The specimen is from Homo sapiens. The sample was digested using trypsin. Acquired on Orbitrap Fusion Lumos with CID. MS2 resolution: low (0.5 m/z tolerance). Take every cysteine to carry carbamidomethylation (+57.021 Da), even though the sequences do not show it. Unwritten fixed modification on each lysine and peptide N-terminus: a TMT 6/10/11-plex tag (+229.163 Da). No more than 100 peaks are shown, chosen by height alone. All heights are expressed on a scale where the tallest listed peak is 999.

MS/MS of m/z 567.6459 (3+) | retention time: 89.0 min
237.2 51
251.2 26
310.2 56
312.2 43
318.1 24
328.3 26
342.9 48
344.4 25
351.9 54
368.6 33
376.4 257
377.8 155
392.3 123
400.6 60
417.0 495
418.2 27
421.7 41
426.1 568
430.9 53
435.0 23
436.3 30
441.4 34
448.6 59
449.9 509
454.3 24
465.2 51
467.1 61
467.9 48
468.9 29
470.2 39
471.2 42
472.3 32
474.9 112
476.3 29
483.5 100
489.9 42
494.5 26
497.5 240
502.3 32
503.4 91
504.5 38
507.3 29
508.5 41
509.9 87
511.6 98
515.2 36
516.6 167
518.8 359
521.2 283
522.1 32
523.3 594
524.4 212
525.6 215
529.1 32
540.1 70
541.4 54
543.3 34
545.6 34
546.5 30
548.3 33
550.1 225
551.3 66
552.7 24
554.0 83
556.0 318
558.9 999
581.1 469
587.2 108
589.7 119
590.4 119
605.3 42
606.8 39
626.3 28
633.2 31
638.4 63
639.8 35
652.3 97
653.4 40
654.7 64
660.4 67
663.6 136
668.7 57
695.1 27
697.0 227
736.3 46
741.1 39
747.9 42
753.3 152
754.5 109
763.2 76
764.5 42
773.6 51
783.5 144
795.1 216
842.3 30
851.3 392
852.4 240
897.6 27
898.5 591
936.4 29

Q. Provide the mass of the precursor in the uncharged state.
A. Taking the proton mass 1.00728 off the m/z and then multiplying by 3 gives 1699.916 Da.

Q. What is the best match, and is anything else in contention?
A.
- VLT(+79.97)IDPTEFK (prob. 0.99)

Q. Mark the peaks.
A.
| m/z | ion |
|---|---|
| 376.4 | y1+ |
| 523.3 | y2+ |
| 652.3 | y3+ |
| 753.3 | y4+ |
| 483.5 | y6++ |
| 851.3 | b5+ |
| 525.6 | b7++ |
| 589.7 | b8++ |
| 663.6 | b9++ |
| 426.1 | y5++ or b5++ |
| 524.4 | y2+ iso1 |
| 653.4 | y3+ iso1 |
| 852.4 | b5+ iso1 |

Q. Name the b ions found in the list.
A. b5, b7, b8 and b9.